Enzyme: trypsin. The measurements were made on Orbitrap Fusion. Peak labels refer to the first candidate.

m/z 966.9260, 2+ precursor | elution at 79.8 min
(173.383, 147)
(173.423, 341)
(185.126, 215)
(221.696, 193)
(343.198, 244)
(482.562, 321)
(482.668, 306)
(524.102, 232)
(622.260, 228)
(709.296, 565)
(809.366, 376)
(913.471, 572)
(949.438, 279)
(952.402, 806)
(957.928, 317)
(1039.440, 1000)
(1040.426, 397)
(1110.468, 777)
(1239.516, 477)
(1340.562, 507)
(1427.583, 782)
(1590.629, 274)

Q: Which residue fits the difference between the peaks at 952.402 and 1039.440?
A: The spacing comes out at 87.038. That corresponds to serine (S), residue mass 87.032.

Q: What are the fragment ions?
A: 622.260 = y6; 709.296 = y7; 952.402 = y9; 1039.440 = y10; 1110.468 = y11; 1239.516 = y12; 1340.562 = y13; 1427.583 = y14; 1590.629 = y15; 185.126 = b2; 343.198 = b4; 957.928 = parent-H2O^2

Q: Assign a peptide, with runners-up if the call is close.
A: ALGTYSTEASGWSSDSDAK - high

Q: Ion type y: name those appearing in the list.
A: y6, y7, y9, y10, y11, y12, y13, y14 and y15.

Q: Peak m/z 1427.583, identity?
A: The peak at m/z 1427.583 is assigned to y14, which represents the last 14 residues (STEASGWSSDSDAK), charge 1+.